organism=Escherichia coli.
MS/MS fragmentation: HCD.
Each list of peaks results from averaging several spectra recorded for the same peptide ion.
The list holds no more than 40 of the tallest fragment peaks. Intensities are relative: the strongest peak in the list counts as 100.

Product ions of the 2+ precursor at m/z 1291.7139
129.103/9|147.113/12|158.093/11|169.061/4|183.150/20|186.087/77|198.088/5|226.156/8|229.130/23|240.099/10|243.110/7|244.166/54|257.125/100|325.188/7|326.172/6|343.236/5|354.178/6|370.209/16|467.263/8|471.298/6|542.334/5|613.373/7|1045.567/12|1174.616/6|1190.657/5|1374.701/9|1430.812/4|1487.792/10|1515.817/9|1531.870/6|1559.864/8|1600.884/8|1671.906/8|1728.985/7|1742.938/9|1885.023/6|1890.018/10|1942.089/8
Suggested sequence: NAALPILFAALLAEEPVEIQNVPK plus a sodium ion in place of a proton (+21.982 Da), site not determined
Certainty: near certain, 99%
Taxon: Escherichia coli
Peaks accounted for: {"147.113": "y1", "244.166": "y2", "343.236": "y3", "1045.567": "y9", "1174.616": "y10", "1374.701": "y12", "1487.792": "y13", "1600.884": "y14", "1671.906": "y15", "1742.938": "y16", "1890.018": "y17", "186.087": "b2", "257.125": "b3", "370.209": "b4", "467.263": "b5", "1885.023": "b18", "129.103": "y1-H2O", "226.156": "y2-H2O", "1190.657": "y22-NH3++", "169.061": "b2-NH3", "240.099": "b3-NH3", "158.093": "a2", "229.130": "a3", "243.110": "internal QN", "326.172": "internal EPV", "471.298": "internal PILF", "542.334": "internal PILFA", "613.373": "internal PILFAA"}